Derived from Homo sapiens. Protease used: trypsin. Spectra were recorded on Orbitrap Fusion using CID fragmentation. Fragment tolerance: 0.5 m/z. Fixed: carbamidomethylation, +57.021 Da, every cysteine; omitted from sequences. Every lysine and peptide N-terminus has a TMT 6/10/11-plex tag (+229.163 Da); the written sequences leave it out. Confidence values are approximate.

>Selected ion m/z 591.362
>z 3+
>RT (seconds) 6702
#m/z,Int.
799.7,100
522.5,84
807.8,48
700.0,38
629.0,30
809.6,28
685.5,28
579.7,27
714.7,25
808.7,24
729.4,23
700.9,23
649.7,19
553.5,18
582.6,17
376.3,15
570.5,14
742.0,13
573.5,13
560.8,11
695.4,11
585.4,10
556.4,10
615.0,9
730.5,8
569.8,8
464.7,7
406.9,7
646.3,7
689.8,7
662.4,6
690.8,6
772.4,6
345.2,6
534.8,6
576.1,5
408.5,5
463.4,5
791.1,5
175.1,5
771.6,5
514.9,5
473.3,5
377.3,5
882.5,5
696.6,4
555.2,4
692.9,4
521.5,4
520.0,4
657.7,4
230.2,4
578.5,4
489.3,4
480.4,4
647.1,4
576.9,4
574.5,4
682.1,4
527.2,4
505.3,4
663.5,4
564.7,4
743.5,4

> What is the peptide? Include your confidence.
DLKLDNVLLDR - 0.99

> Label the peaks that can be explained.
799.7 is b10^2, 522.5 is b5^2, 629.0 is b7^2, 685.5 is b8^2, 579.7 is b6^2, 714.7 is y10^2, 729.4 is y6, 570.5 is b6-H2O^2, 742.0 is b9^2, 585.4 is precursor-H2O^3, 730.5 is y6 isotope, 345.2 is b1, 175.1 is y1

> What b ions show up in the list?
b1, b5, b6, b7, b8, b9 and b10.